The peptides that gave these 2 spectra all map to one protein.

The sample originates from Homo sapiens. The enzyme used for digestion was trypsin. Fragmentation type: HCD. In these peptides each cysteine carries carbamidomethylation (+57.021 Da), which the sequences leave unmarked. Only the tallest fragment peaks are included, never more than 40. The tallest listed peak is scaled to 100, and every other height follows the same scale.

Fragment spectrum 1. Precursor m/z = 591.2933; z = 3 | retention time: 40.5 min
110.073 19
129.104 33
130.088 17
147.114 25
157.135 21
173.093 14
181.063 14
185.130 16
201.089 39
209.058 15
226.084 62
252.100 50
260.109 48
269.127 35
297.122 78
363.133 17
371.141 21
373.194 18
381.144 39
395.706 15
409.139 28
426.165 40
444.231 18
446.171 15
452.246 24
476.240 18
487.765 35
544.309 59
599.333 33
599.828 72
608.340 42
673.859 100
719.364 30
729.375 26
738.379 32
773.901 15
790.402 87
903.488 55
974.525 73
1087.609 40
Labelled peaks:
mz,ion
129.104,y1-H2O
130.088,y1-NH3
147.114,y1
157.135,int LA-CO
173.093,int AE-CO
185.130,int LA
201.089,int AE
209.058,b2-NH3
226.084,b2
260.109,int MQ
269.127,a3
297.122,b3
373.194,int MQL
395.706,y7++
409.139,b4-NH3
426.165,b4
444.231,int MQLA
452.246,y8++
476.240,y4
487.765,y9++
544.309,y10++
599.333,y11-H2O++
599.828,y11-NH3++
608.340,y11++
673.859,y12++
719.364,y6
729.375,y13-H2O++
738.379,y13++
773.901,y14++
790.402,y7
903.488,y8
974.525,y9
1087.609,y10
Likeliest peptide: (pyro)-QNAEMQLAIAKDEAEK
Certainty: 0.99

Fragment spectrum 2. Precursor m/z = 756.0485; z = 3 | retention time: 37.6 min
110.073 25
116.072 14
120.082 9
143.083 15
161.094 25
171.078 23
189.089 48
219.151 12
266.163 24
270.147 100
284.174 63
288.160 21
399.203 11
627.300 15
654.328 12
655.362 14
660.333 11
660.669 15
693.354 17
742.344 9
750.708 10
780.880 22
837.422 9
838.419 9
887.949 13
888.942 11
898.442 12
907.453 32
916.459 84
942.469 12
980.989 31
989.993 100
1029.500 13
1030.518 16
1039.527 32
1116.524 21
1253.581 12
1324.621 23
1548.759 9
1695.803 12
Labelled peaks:
mz,ion
110.073,H immonium
120.082,F immonium
161.094,a2
171.078,b2-H2O
189.089,b2
266.163,y2-H2O
270.147,b3-H2O
284.174,y2
288.160,b3
399.203,y3
627.300,y11++
660.333,y18+++
660.669,y18+++ M+1
693.354,y19+++
742.344,y6
780.880,y14++
837.422,y15++
887.949,y16++
907.453,y17-H2O++
916.459,y17++
942.469,y8
980.989,y18-H2O++
989.993,y18++
1029.500,y9
1030.518,y19-H2O++
1039.527,y19++
1116.524,y10
1253.581,y11
1324.621,y12
Likeliest peptide: STVFGTLHVAHSSSLDEVDHK
Certainty: 0.99

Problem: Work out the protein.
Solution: Stromal interaction molecule 2 (STIM2, Q9P246).

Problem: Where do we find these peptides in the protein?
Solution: QNAEMQLAIAKDEAEK (371-386), STVFGTLHVAHSSSLDEVDHK (392-412).

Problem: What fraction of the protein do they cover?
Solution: Coverage by residue: 37 of 746 (5%).